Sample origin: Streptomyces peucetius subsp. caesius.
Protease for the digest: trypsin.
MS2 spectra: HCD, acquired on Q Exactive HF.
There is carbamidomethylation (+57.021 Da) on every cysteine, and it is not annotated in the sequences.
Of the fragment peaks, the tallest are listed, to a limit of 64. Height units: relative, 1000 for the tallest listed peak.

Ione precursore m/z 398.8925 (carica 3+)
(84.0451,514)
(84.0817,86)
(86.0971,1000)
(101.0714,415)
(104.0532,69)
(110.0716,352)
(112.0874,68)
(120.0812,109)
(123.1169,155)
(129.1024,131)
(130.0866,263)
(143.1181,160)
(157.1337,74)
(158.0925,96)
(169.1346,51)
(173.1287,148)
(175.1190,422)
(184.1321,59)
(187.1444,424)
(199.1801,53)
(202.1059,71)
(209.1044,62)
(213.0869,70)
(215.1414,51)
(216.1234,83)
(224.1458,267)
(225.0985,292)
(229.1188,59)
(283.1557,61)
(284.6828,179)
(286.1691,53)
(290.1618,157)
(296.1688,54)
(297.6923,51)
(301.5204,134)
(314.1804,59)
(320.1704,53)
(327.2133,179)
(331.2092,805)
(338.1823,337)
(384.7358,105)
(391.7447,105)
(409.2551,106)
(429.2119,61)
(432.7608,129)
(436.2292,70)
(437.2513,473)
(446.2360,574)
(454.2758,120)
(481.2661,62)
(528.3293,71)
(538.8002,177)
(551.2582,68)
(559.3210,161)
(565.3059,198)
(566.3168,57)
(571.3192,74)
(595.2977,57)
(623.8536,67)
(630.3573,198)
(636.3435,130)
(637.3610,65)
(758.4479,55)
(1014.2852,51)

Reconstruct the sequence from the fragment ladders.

In neutral form, the 3+ precursor at m/z 398.8925 has a mass of 1193.656 Da.

y-ion series, C-terminus onward, starting at 19.018 (water plus a proton):
y1 175.1190: +156.1012 = R
y 331.2092: +156.0902 = a gap that may be R, or G + V (this step gives no order)
y 446.2360: +115.0268 = D
y 559.3210: +113.0850 = L/I
y 630.3573: +71.0363 = A
Spacing between the final y ion and MH+: 564.31 = unidentified residues

b ions in order from the N-terminus, measured from a proton (1.007):
b2 225.0985: +224.0912 = a gap that may be H + S (this step gives no order)
b3 338.1823: +113.0838 = L/I
b4 437.2513: +99.0690 = V
b5 565.3059: +128.0546 = Q
b6 636.3435: +71.0376 = A

So far the sequence reads [224.0912]LVQALD[156.0902]R, with masses in place of the unread parts. Mass does not tell L from I, so L stands for either.

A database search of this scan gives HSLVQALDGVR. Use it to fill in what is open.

The gap of 224.0912 is HS, calculated 224.091.
The gap of 156.0902 is GV, calculated 156.090.
Whole peptide: calculated 1193.652 Da, measured 1193.656.

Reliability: very high
Annotated peaks: 175.12 is y1 | 331.21 is y3 | 446.24 is y4 | 559.32 is y5 | 630.36 is y6 | 225.10 is b2 | 338.18 is b3 | 437.25 is b4 | 565.31 is b5 | 283.16 is b5++ | 636.34 is b6 | 158.09 is y1-NH3 | 314.18 is y3-NH3 | 429.21 is y4-NH3 | 320.17 is b3-H2O | 409.26 is a4 | 229.12 is LD internal | 84.05 is Imm-Q-NH3 | 86.10 is Imm-L/I | 101.07 is Imm-Q | 110.07 is Imm-H | 112.09 is Imm-R-NH3